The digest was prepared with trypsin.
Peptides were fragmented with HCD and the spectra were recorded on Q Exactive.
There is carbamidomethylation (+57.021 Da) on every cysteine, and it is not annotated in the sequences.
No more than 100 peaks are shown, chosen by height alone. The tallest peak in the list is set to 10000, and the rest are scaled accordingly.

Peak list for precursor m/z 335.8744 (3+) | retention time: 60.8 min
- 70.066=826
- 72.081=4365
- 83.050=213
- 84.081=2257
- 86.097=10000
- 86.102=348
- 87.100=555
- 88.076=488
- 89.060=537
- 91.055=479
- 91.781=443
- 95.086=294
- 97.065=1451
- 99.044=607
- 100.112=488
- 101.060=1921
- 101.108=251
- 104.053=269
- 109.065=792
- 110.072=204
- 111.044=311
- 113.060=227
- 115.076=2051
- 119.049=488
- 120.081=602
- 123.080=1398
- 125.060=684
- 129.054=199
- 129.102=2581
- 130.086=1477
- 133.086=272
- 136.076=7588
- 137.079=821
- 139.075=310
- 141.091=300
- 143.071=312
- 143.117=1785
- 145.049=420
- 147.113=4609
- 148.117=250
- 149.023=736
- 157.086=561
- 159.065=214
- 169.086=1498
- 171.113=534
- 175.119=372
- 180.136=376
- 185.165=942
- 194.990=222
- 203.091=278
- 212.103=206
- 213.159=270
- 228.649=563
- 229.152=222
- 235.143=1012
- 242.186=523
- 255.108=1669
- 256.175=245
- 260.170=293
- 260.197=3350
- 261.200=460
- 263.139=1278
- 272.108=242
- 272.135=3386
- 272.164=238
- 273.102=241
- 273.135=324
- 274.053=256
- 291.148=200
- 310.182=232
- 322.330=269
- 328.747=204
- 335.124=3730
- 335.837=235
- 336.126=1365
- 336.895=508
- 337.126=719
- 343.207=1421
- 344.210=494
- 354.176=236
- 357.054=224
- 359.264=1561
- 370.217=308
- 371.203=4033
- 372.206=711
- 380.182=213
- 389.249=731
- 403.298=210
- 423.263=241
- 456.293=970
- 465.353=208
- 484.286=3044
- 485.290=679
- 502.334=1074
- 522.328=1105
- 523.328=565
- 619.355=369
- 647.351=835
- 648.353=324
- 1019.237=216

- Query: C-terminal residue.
  It is lysine (K).

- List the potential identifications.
  DRVLYVLK (confidence 0.99)

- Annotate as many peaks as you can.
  {"147.11": "y1", "260.20": "y2", "359.26": "y3", "180.14": "y3^2", "522.33": "y4", "272.14": "b2", "371.20": "b3", "484.29": "b4", "647.35": "b5", "129.10": "y1-H2O", "130.09": "y1-NH3", "242.19": "y2-H2O", "255.11": "b2-NH3", "354.18": "b3-NH3", "343.21": "a3", "456.29": "a4", "619.36": "a5", "185.17": "internal VL-CO", "213.16": "internal VL", "235.14": "internal YV-CO", "256.18": "internal RV", "263.14": "internal YV", "72.08": "imm V", "84.08": "imm K-NH3", "86.10": "imm L/I", "101.11": "imm K", "136.08": "imm Y", "87.10": "imm L/I isotope", "137.08": "imm Y isotope", "148.12": "y1 isotope", "261.20": "y2 isotope", "344.21": "a3 isotope", "372.21": "b3 isotope", "485.29": "b4 isotope", "523.33": "y4 isotope", "648.35": "b5 isotope"}

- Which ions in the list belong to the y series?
  y1, y2, y3 and y4.